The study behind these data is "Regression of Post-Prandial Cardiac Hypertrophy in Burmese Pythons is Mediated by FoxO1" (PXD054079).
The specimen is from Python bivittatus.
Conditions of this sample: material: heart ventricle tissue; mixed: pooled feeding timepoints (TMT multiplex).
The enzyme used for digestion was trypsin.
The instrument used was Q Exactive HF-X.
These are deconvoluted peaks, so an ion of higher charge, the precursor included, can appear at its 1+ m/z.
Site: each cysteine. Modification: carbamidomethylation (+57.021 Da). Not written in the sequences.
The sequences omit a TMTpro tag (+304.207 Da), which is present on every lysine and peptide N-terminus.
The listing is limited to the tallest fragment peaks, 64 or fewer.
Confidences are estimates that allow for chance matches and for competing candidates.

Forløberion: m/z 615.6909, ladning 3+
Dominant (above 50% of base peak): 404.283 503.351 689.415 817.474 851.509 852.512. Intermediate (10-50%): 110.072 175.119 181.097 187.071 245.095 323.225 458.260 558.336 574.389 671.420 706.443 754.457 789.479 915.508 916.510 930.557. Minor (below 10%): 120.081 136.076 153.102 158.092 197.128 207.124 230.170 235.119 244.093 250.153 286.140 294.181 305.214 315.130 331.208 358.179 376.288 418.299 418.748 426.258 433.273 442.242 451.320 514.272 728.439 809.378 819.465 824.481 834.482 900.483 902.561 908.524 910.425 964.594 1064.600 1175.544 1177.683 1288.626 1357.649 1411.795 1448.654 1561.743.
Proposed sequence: VVADQIPM(+15.99)LVQGVR [99%]
Formula: C75[13C]7H142N20[15N]2O23S
Intensity explained: 65%
Bonds covered: 10 of 13
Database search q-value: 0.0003
Protein match: Talin-1 isoform X1 (TLN1, A0A9F2WIY9)
Position in protein: 974-987
Taxon: Python bivittatus
Measured neutral mass: 1844.051 Da
Order not fixed by the main ion series: P7-M8, V10-Q11, G12-V13
Marked peaks:
158.09  y1-17
175.12  y1
187.07  int(AD)
244.09  int(DQ)
245.10  int(PM(+15.99))
286.14  int(VAD)
305.21  tag ion
315.13  int(ADQ)
331.21  y3
358.18  int(IPM(+15.99))
376.29  a1
404.28  b1
426.26  y8-64^2
442.24  y4-17
458.26  y8^2
503.35  b2
558.34  y5
574.39  b3
671.42  y6
689.42  b4
754.46  y7-64
789.48  a5
817.47  b5
851.51  y8-64
902.56  a6
915.51  y8
930.56  b6
964.59  y9-64